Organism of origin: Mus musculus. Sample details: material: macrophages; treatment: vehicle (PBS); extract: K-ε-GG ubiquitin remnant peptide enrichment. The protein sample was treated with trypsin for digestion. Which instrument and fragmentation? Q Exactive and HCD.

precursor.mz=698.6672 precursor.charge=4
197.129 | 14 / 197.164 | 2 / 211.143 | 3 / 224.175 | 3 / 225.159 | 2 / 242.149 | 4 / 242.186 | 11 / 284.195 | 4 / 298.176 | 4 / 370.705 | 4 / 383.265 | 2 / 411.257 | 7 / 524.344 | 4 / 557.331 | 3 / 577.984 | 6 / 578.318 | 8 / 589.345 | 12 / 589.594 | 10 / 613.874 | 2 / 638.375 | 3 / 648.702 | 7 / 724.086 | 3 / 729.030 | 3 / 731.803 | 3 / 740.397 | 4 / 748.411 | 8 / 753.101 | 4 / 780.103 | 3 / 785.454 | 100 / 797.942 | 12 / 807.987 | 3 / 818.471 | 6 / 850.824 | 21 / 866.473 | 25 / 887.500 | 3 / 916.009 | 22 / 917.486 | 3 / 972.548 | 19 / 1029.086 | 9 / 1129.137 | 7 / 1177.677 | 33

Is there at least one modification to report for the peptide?
Yes, record carbamidomethylation on C13.

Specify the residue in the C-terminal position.
R, that is, arginine.

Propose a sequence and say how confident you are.
1) KLPVPSLLLVHVC[Carbamidomethyl]TRPLKPPGQVSR [secure, 99%]

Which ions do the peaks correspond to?
  740.397 y7
  370.705 y7(2+)
  748.411 y13(2+)
  797.942 y14(2+)
  866.473 y15(2+)
  577.984 y15(3+)
  916.009 y16(2+)
  972.548 y17(2+)
  648.702 y17(3+)
  1029.086 y18(2+)
  724.086 y19(3+)
  1129.137 y20(2+)
  753.101 y20(3+)
  1177.677 y21(2+)
  785.454 y21(3+)
  818.471 y22(3+)
  850.824 y23(3+)
  638.375 y23(4+)
  242.186 b2
  224.175 b2-H2O
  225.159 b2-NH3
  211.143 b4-NH3(2+)
  197.129 internal PV
  298.176 internal PSL
  411.257 internal PSLL
  524.344 internal PSLLL
  578.318 y15(3+) isotope